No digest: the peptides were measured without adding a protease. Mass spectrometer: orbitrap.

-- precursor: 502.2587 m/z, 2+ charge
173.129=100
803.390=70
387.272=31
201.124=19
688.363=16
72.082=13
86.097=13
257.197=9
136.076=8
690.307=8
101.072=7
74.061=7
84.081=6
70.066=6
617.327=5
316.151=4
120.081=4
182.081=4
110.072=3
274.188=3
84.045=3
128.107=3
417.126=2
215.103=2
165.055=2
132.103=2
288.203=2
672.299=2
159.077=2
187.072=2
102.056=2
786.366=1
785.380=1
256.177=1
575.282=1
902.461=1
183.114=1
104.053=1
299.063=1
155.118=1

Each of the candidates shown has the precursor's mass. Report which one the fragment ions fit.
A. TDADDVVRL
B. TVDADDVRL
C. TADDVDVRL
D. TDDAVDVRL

Pick B, TVDADDVRL.

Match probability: 0.99
Peak assignments:
72.082  V immonium
74.061  a1
86.097  L/I immonium
132.103  y1
159.077  int DA-CO
173.129  a2
183.114  b2-H2O
187.072  int DA
201.124  b2
215.103  int VD
256.177  int VR
288.203  y2
316.151  b3
387.272  y3
417.126  int DADD
617.327  y5
688.363  y6
785.380  y7-H2O
786.366  y7-NH3
803.390  y7
902.461  y8